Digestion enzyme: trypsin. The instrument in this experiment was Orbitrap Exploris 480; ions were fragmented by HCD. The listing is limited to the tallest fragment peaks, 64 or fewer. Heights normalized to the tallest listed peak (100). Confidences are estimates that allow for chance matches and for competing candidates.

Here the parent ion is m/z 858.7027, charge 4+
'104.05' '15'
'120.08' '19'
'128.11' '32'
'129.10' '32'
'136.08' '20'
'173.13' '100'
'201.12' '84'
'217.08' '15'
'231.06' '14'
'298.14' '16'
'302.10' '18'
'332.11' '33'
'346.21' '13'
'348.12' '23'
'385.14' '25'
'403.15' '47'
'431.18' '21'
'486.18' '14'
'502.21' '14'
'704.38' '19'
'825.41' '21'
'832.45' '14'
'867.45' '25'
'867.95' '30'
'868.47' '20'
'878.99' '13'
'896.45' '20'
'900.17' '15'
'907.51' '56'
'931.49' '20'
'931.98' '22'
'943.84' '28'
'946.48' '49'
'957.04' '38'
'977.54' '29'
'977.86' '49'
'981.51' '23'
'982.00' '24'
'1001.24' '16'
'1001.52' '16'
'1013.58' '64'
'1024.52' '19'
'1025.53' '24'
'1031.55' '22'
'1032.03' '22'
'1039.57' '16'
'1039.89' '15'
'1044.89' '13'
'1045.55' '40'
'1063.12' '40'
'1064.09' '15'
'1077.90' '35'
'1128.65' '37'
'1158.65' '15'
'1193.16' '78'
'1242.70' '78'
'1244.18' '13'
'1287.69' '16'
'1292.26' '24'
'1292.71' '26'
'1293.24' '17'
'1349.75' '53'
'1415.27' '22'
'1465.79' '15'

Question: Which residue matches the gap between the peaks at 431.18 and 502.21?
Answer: The two peaks differ by 71.03; this matches alanine (A), residue mass 71.04.

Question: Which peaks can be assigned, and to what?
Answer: 104.05 imm. M | 129.10 y1-H2O | 173.13 a2 | 201.12 b2 | 217.08 internal-TD | 231.06 internal-DD | 298.14 b3-H2O | 302.10 internal-DDA | 332.11 internal-TDD | 346.21 y4 | 348.12 internal-TMD | 403.15 internal-TDDA | 431.18 b4 | 502.21 b5 | 704.38 y7 | 832.45 y8 | 867.45 b24+++ | 878.99 y16++ | 900.17 y25+++ | 907.51 y17++ | 943.84 y26+++ | 946.48 y9 | 957.04 y18++ | 977.54 y27+++ | 1013.58 y19++ | 1039.57 y29+++ | 1045.55 y10 | 1063.12 y20++ | 1077.90 y30+++ | 1128.65 y21++ | 1158.65 y11 | 1193.16 y22++ | 1242.70 y23++ | 1287.69 y12 | 1349.75 y25++ | 1415.27 y26++ | 1465.79 y27++

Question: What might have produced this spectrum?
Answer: VTDDATMDVVEMVLVGKVNKEIVNQMNLAGAK 99%